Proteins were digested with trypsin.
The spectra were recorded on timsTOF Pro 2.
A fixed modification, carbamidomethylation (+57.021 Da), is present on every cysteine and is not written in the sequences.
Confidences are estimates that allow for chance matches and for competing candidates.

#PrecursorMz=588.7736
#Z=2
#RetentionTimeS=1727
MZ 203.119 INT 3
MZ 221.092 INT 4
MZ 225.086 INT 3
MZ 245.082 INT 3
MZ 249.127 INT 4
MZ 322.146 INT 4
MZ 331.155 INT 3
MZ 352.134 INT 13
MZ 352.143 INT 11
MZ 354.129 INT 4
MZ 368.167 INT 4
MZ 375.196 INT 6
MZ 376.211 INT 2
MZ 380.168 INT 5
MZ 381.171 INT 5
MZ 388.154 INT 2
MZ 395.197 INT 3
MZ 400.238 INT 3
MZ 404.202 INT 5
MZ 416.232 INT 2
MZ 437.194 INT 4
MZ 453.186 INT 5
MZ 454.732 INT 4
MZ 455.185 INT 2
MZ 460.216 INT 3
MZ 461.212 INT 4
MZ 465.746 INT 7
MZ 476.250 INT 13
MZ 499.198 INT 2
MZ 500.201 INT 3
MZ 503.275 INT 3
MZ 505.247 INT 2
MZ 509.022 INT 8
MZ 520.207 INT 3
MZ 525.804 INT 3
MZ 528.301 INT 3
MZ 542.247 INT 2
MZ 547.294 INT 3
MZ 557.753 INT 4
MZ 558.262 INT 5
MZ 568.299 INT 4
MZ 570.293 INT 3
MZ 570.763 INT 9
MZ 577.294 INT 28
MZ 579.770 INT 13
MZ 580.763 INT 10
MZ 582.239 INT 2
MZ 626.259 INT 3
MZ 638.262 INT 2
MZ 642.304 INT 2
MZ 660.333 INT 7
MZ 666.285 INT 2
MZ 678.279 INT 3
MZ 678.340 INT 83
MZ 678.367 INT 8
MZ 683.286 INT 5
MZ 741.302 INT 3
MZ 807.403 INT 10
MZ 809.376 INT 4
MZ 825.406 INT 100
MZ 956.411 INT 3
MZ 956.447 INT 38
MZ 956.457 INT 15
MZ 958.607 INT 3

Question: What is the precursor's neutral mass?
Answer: 1175.533 Da = 2 × (m/z − 1.00728).

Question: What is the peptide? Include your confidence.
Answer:
- GYMFTTTAER, probability 99%

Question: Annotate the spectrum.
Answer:
b2 221.092
y6-17^2 331.155
b3 352.134
y3 375.196
y7-18^2 404.202
y4 476.250
b4 499.198
y5 577.294
parent-18^2 579.770
b5-18 582.239
y6-18 660.333
y6 678.340
b6-18 683.286
y7-18 807.403
y7 825.406
y8 956.447

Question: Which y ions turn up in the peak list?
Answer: y3, y4, y5, y6, y7 and y8.

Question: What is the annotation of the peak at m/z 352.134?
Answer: The peak at m/z 352.134 comes from b3, that is, the first 3 residues (GYM), charge 1+.

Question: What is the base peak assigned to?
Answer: The signal at m/z 825.406 corresponds to y7, namely the last 7 residues (FTTTAER), charge 1+.